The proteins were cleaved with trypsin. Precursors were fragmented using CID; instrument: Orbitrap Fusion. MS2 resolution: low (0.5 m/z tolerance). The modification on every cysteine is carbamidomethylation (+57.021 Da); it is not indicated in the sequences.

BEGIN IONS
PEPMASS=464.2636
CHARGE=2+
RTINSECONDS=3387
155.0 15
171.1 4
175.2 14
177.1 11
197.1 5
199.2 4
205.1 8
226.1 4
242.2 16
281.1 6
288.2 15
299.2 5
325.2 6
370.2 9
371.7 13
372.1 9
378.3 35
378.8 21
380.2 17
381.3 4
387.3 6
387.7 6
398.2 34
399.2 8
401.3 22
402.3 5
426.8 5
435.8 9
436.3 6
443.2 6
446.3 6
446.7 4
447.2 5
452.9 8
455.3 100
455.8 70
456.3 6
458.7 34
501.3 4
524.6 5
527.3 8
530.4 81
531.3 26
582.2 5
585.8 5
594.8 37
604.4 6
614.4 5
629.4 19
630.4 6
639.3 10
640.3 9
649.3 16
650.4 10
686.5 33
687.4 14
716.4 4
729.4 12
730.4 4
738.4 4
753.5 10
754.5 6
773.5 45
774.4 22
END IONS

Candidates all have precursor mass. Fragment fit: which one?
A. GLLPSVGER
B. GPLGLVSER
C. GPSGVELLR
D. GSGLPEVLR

Answer: C

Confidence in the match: 0.99
Assigned peaks: b2 (155.0), y1 (175.2), b3 (242.2), b4-H2O (281.1), y2 (288.2), b4 (299.2), a5 (370.2), b5-H2O (380.2), b5-H2O isotope (381.3), y7++ (387.3), b5 (398.2), b5 isotope (399.2), y3 (401.3), y3 isotope (402.3), y8++ (435.8), precursor-H2O++ (455.3), b6 (527.3), y4 (530.4), y4 isotope (531.3), y5 (629.4), y5 isotope (630.4), y6 (686.5), y6 isotope (687.4), b8 (753.5), y7 (773.5), y7 isotope (774.4)